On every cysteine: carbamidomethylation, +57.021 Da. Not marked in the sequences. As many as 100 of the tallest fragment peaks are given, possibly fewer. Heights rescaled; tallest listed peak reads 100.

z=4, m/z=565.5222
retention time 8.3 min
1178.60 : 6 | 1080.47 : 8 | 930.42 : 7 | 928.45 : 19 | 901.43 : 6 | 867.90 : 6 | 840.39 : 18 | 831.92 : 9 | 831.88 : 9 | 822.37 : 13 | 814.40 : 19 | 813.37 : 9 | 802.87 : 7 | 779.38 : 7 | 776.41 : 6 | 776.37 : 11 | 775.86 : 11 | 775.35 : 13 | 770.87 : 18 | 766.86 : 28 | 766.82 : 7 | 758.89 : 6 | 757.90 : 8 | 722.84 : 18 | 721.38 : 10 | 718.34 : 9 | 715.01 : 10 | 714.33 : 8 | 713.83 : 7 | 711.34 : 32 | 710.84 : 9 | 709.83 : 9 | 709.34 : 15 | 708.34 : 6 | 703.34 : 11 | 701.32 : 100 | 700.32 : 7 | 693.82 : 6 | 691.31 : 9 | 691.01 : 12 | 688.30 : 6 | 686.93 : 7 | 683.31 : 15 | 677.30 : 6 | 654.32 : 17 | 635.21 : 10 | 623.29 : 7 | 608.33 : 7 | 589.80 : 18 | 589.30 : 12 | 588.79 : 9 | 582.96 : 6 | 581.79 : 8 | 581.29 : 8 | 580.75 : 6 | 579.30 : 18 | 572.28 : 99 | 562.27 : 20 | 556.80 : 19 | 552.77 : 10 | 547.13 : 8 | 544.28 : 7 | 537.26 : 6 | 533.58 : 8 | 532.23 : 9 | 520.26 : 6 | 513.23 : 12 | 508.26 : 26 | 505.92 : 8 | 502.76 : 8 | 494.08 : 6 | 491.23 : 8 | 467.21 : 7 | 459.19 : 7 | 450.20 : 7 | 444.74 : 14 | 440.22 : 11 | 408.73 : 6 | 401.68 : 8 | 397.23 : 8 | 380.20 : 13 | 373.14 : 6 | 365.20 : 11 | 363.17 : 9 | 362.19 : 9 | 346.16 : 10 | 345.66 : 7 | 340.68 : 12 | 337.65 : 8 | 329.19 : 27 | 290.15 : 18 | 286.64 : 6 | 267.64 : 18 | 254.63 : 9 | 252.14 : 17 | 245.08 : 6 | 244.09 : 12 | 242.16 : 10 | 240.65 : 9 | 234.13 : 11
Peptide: no peptide assigned
Precursor neutral mass: 2258.060 Da

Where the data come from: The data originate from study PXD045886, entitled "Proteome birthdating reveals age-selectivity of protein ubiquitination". Source organism: Homo sapiens. Sample details: treatment: vehicle (DMSO). Peptides were produced with trypsin as the protease. Spectra were recorded on Orbitrap Fusion Lumos using HCD fragmentation.